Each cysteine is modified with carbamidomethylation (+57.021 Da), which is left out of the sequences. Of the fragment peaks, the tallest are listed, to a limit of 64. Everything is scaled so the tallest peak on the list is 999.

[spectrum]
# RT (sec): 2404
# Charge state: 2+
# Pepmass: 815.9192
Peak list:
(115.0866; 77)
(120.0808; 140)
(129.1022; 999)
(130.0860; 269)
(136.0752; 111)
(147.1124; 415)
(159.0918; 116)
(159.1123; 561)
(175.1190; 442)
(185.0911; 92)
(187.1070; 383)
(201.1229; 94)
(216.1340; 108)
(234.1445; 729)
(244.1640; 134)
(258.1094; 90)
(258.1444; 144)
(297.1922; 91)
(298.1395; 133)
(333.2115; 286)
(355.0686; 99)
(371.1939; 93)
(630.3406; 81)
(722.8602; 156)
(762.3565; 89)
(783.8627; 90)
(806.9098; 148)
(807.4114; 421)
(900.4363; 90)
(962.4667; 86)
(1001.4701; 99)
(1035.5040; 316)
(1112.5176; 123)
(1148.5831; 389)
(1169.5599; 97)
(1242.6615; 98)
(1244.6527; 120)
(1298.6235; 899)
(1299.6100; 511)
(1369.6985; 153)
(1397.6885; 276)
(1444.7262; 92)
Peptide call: SVAEELDRTPAEVSK
Reliability: near certain, 99%
Mods: none | Monoisotopic mass: 1629.8210 Da | Error: +1.8 ppm | Matched intensity: 67% | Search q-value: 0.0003 | Neutral mass: 1629.824 Da
Fragment matches: 129.1022 (y1-H2O); 130.0860 (y1-NH3); 147.1124 (y1); 159.1123 (a2); 187.1070 (b2); 216.1340 (y2-H2O); 234.1445 (y2); 258.1444 (b3); 298.1395 (int(PAE)); 333.2115 (y3); 630.3406 (y6); 722.8602 (y13++); 806.9098 (precursor-H2O++); 807.4114 (precursor-NH3++); 900.4363 (b8); 1001.4701 (b9); 1169.5599 (b11); 1244.6527 (y11); 1298.6235 (b12); 1369.6985 (a13); 1397.6885 (b13); 1444.7262 (y13)

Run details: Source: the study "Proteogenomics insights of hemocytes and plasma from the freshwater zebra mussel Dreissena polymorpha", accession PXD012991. The origin of the sample is Dreissena polymorpha. Proteins were digested with trypsin. The spectra were recorded on Q Exactive.